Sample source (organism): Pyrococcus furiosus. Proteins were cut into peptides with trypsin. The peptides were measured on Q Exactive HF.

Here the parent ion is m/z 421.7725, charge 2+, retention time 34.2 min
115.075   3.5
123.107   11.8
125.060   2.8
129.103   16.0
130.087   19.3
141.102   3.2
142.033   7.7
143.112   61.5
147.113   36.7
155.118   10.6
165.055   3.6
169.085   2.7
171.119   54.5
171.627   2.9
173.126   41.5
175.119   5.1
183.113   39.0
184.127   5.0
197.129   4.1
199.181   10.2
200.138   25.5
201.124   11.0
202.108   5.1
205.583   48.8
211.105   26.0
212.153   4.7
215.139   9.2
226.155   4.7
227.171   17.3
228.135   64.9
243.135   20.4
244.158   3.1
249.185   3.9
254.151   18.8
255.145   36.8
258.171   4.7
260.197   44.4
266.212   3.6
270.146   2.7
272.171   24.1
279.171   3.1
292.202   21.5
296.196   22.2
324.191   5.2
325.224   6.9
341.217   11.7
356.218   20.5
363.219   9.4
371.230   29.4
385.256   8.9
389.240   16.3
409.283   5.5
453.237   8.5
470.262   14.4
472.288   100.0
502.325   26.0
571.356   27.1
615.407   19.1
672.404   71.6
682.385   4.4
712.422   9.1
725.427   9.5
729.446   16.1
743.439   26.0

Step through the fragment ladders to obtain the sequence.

Precursor record: m/z 421.7725 | charge 2+ | neutral mass 841.530 Da.

From a start of water plus a proton (19.018), the y ions read from the C-terminal end:
y1 147.113: +128.095 = K
y2 260.197: +113.084 = L/I
y3 389.240: +129.043 = E
y4 502.325: +113.085 = L/I
y5 615.407: +113.082 = L/I
y6 729.446: +114.039 = N
Whole peptide (MH+) minus the last y ion: 113.09 = L/I

b ladder (N-terminus first), start = proton (1.007):
b2 228.135: +227.128 = a gap, perhaps A + R, or L/I + N, or Q + V
b3 341.217: +113.082 = L/I

It matches LNIIEIK, which is 841.527 Da by calculation. The steps do not tell L from I, so the letters chosen there are not shown by the ladders.

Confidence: 99%
Ion assignments: 147.113 [y1] | 260.197 [y2] | 389.240 [y3] | 502.325 [y4] | 615.407 [y5] | 729.446 [y6] | 228.135 [b2] | 341.217 [b3] | 129.103 [y1-H2O] | 130.087 [y1-NH3] | 371.230 [y3-H2O] | 712.422 [y6-NH3] | 211.105 [b2-NH3] | 324.191 [b3-NH3] | 200.138 [a2] | 356.218 [int IIE] | 470.262 [int NIIE]